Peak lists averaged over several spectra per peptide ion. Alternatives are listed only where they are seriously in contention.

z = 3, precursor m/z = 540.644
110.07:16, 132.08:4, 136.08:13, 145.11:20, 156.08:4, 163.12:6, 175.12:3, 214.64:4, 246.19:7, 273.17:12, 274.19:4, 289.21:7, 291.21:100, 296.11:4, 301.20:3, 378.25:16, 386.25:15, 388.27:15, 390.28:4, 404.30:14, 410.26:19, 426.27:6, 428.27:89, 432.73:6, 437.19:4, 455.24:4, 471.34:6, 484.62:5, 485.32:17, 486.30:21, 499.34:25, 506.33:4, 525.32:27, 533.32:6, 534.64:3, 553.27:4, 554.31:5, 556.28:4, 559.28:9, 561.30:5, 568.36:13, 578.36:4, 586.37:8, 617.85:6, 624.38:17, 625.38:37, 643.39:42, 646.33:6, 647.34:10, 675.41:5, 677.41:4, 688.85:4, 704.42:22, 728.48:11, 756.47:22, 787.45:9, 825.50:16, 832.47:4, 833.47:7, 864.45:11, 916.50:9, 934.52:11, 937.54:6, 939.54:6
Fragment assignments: immonium H = 110.07; immonium Y = 136.08; whole tag = 145.11; y2^2 = 214.64; b1 = 273.17; y1-NH3 = 274.19; y1 = 291.21; b2 = 386.25; y2-H2O = 410.26; y2 = 428.27; y5^2 = 432.73; int(IC[+57.0215]Y) = 437.19; a3 = 471.34; b3 = 499.34; precursor-H2O^3 = 534.64; y8^2 = 561.30; b4-H2O = 568.36; b4 = 586.37; y9^2 = 617.85; b5-H2O = 625.38; b5 = 643.39; y4 = 704.42; a6 = 728.48; b6 = 756.47; y5 = 864.45; b7 = 916.50
First choice: [+144.1021]-QILSGIC[+57.0215]YLHK[+144.1021]
Probability: 0.99
PTMs: an iTRAQ 4-plex tag on the N-terminus, carbamidomethylation on C7 and an iTRAQ 4-plex tag on K11; Formula: C68[13C]6H122N18[15N]2O18S; Monoisotopic mass: 1618.9109 Da; Bond coverage: 9 of 10; Source protein: Calcium-dependent protein kinase 1 (CDPK1, P62344); Order taken from the database: Y8-L9

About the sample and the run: The origin of the sample is Plasmodium falciparum. Fragmentation used: HCD.